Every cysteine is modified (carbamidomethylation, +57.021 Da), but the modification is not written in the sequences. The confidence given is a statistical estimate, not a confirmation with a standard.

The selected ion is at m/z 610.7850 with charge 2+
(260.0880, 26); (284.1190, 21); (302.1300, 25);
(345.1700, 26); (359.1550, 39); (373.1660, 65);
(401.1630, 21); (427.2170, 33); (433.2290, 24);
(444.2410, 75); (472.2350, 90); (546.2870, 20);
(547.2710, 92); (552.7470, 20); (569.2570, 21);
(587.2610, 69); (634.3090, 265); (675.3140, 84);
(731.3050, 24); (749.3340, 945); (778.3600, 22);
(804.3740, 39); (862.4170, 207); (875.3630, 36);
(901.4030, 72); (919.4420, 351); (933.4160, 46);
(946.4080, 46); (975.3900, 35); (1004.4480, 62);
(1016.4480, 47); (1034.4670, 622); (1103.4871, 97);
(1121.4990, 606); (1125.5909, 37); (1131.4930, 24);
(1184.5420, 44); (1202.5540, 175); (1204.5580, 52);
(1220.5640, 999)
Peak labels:
  284.1190 b3-H2O
  302.1300 b3
  359.1550 b4
  373.1660 int SDGL
  401.1630 int DGLD
  433.2290 y5
  444.2410 a5
  472.2350 b5
  547.2710 y6
  552.7470 y12-NH3(2+)
  569.2570 b6-H2O
  587.2610 b6
  634.3090 y7
  749.3340 y8
  862.4170 y9
  875.3630 b9
  919.4420 y10
  946.4080 b10
  1016.4480 y11-H2O
  1034.4670 y11
  1103.4871 y12-H2O
  1121.4990 y12
  1220.5640 parent
Plausible peptides:
1. VSDGLDSNSAAGK: secure, 99%
Modifications: none
Matched intensity: 85%
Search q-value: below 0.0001
Taxon: Periconia digitata
Observed mass: 1219.555 Da

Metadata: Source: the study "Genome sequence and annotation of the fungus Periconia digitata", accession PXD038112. The specimen is from Periconia digitata. The sample: strain: Y3 (CNCM I-4278); material: mycelium. The peptides result from digestion with trypsin. The instrument was timsTOF Pro.